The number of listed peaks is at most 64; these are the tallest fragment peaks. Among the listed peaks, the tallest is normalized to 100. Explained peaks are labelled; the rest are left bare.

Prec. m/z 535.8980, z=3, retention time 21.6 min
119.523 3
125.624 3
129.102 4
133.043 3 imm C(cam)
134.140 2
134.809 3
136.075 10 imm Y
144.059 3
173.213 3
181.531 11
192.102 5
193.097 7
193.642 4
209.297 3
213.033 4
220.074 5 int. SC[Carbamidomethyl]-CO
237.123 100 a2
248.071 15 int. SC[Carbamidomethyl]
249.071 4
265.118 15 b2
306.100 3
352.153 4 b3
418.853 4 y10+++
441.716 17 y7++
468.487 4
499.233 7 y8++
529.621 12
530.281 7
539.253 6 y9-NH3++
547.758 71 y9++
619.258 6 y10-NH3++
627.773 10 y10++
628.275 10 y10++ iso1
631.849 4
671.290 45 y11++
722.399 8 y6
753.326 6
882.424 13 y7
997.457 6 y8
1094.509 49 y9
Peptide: TYSC[Carbamidomethyl]PDC[Carbamidomethyl]GKTFNR
Est. probability: 99%
PTMs: carbamidomethylation on C4 and carbamidomethylation on C7
Precursor mass error: +0.6 ppm
Matched intensity: 81%
Bond coverage: 6 of 12
Protein match: Zinc finger protein 768 (ZNF768, Q9H5H4)
Taxon: Homo sapiens
Measured neutral mass: 1604.672 Da
Residues the ladder does not order: T1-Y2, G8-R13

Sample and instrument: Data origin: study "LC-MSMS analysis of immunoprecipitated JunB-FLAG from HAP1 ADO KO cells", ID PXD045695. The sample derives from Homo sapiens. Recorded for this sample: strain: HAP1; material: cells; genotype: ADO knockout, transfected with JUNB-FLAG plasmid; health: chronic myelogenous leukemia derived cell line; treatment: non-targeting control siRNA; dose: 25 nM siRNA; medium: IMDM; extract: JUNB-FLAG immunoprecipitation (Flag-Trap), Arg-C digest. Acquisition details: instrument Orbitrap Eclipse, fragmentation HCD.